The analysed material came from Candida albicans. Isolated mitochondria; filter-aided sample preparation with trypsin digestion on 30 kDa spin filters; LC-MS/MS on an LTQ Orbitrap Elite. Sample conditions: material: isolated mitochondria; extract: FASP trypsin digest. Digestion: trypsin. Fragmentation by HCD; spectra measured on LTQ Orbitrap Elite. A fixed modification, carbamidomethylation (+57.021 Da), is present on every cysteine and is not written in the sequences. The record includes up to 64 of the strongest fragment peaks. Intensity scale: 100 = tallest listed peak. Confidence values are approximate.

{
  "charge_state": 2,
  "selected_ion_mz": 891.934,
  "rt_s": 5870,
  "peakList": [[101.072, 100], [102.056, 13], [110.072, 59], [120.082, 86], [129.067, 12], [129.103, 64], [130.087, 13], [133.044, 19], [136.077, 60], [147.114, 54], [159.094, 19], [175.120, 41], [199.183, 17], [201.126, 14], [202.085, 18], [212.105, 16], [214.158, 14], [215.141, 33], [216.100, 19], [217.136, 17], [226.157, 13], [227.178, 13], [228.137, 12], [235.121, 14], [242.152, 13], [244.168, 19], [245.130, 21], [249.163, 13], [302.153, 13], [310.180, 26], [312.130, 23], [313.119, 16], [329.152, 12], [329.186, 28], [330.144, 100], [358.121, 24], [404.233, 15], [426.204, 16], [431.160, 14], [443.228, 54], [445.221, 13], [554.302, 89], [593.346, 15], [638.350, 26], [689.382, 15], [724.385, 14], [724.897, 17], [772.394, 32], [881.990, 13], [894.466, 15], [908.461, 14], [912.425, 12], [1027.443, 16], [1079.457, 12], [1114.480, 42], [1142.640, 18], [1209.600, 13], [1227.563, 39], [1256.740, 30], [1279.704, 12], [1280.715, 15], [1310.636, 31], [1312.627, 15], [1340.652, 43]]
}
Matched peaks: 101.072 imm(Q), 330.144 b3, 554.302 y4, 120.082 imm(F), 129.103 y1-H2O, 136.077 imm(Y), 443.228 b4, 147.114 y1, 1340.652 y11, 1114.480 y9, 1227.563 y10, 329.186 internal-SQI, 310.180 y2, 312.130 b3-H2O, 245.130 internal-PF, 216.100 internal-SQ, 202.085 b2, 199.183 internal-II-CO, 217.136 internal-PF-CO, 426.204 b4-NH3, 313.119 b3-NH3, 1027.443 y8, 214.158 internal-QI-CO, 201.126 internal-LS, 242.152 internal-QI, 130.087 y1-NH3, 227.178 internal-II, 102.056 imm(E), 302.153 a3, 912.425 y7
Peptide matches:
- NSQIILSDENDPFYK - 0.99
Modifications: none
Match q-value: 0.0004
Protein match: Vacuolar protein sorting-associated protein 45 (CAALFM_C603300CA, A0A1D8PQ45)
Position in protein: 289-303
Precursor neutral mass: 1781.853 Da
Order not fixed by the main ion series: N1-S2, E9-D11, P12-F13